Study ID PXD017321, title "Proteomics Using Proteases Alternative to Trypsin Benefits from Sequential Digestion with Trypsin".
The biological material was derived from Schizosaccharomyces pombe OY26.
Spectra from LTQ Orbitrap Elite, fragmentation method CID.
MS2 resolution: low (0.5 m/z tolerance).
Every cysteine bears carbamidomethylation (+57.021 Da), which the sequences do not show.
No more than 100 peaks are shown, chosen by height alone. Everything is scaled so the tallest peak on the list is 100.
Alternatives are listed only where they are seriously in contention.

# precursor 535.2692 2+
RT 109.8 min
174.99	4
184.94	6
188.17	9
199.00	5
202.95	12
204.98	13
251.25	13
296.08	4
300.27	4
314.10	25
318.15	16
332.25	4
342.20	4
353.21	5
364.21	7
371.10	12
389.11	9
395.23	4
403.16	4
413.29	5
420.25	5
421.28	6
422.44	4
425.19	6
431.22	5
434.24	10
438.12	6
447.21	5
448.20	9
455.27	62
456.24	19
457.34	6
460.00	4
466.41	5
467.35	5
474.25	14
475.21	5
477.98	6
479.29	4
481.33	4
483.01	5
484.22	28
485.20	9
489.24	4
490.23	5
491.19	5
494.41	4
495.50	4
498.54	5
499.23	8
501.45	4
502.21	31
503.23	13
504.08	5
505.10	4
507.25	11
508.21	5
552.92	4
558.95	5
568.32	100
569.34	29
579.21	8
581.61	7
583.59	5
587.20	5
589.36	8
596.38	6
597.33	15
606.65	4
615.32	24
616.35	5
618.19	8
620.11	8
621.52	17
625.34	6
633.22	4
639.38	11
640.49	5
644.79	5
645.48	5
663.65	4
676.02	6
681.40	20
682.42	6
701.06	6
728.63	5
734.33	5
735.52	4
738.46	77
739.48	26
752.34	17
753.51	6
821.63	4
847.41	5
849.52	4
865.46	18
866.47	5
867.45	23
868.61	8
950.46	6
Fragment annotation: 204.98 y1 +W, 318.15 y2 +L, 455.27 y3 +H, 568.32 y4 +I, 681.40 y5 +L, 738.46 y6 +G, 867.45 y7 +E, 434.24 y7^2, 202.95 b2 +DS, 389.11 b4 +EG, 502.21 b5 +L, 615.32 b6 +I, 752.34 b7 +H, 865.46 b8 +L, 849.52 y7-H2O, 314.10 b3-H2O, 371.10 b4-H2O, 484.22 b5-H2O, 597.33 b6-H2O, 734.33 b7-H2O, 847.41 b8-H2O, 174.99 a2, 474.25 a5, 456.24 y3 M+1, 485.20 b5-H2O M+1, 503.23 b5 M+1, 569.34 y4 M+1, 616.35 b6 M+1, 682.42 y5 M+1, 739.48 y6 M+1, 753.51 b7 M+1, 866.47 b8 M+1, 868.61 y7 M+1
Match: DSEGLIHLW (99%)
PTMs: none
Chemical formula: C49H72N12O15
Calculated mass: 1068.5240 Da
Explained intensity: 64%
Bonds covered: 7 of 8
From protein: SAGA complex/transcription factor TFIID complex subunit Taf5 (taf5, O13282)
Position in protein: 524-532
Species: Schizosaccharomyces pombe
Observed mass: 1068.524 Da
Order not fixed by the main ion series: D1-S2